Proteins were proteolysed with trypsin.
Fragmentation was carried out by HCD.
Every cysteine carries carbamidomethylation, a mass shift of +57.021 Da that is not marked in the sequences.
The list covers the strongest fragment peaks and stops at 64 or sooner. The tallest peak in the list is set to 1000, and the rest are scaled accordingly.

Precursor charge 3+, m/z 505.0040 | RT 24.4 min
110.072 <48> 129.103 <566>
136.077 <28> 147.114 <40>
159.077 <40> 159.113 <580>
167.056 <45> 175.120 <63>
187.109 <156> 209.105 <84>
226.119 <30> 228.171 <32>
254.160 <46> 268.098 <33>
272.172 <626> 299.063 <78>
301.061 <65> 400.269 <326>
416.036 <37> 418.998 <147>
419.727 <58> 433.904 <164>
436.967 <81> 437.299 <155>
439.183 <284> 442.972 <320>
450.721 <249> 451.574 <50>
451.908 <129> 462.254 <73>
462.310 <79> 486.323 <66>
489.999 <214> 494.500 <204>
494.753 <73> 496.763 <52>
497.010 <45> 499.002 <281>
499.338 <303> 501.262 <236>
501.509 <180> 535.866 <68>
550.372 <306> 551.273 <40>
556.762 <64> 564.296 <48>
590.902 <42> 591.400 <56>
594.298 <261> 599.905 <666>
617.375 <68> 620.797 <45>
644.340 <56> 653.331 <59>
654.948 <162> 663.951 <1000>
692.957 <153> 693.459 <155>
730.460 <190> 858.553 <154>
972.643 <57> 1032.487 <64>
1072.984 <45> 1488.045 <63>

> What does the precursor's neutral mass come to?
M = (m/z − 1.00728) × 3 = 1511.990 Da.

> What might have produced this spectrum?
SVKVKIKLGRKEK
Est. probability: 0.99

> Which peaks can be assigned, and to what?
129.10 y1-H2O | 147.11 y1 | 159.11 a2 | 187.11 b2 | 442.97 y11^3 | 486.32 y8^2 | 499.00 p-H2O^3 | 499.34 p-H2O^3 iso1 | 550.37 y9^2 | 590.90 y10-H2O^2 | 591.40 y10-H2O^2 iso1 | 599.91 y10^2 | 617.38 y5 | 654.95 y11-H2O^2 | 663.95 y11^2 | 730.46 y6 | 858.55 y7